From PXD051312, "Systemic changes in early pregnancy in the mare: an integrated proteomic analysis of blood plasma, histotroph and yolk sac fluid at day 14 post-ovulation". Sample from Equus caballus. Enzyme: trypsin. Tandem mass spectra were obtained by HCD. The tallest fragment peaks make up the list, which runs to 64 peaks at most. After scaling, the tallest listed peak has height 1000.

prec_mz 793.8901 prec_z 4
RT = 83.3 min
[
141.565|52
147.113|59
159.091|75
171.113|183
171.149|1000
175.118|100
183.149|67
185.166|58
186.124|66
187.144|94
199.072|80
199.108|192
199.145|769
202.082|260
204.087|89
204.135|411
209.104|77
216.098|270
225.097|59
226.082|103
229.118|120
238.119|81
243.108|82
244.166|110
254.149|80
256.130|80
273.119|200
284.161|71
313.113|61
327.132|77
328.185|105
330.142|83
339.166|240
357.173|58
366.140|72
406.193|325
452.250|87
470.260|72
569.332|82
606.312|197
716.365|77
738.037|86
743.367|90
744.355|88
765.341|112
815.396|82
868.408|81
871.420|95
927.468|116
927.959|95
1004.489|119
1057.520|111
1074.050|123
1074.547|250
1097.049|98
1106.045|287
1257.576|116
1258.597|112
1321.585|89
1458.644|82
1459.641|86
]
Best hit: VVESQNSAFPTGTIVLAHSGWTM[+15.9949]HSISDGK
Chance of being right: 98%
Modified residues: oxidation on M23
Monoisotopic mass: 3171.5295 Da
Backbone bonds with an ion: 16 of 29
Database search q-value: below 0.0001
Protein: Prostaglandin reductase 1 (PTGR1, A0A9L0S2F1)
Residues: 71-100
Taxon: Equus caballus
Assigned peaks: 147.113: y1; 159.091: imm. W; 171.113: int(PT-CO); 171.149: a2; 186.124: y2-H2O; 199.108: int(PT); 199.145: b2; 202.082: int(NS); 204.135: y2; 209.104: int(AH); 216.098: int(SQ); 225.097: int(HS); 229.118: int(VE); 238.119: int(PTG-H2O); 243.108: int(QN); 256.130: int(PTG); 273.119: int(NSA); 328.185: b3; 330.142: int(SQN); 406.193: y4; 470.260: int(PTGTI); 569.332: int(PTGTIV); 606.312: y6; 743.367: y7; 744.355: b7; 765.341: y14 2+; 815.396: b8; 871.420: y16 2+; 927.959: y17 2+; 1057.520: y20 2+; 1074.050: y21-CH4SO 2+; 1074.547: y21-CH4SO 2+ 13C; 1097.049: y21-H2O 2+; 1106.045: y21 2+; 1321.585: y12; 1458.644: y13; 1459.641: y13 13C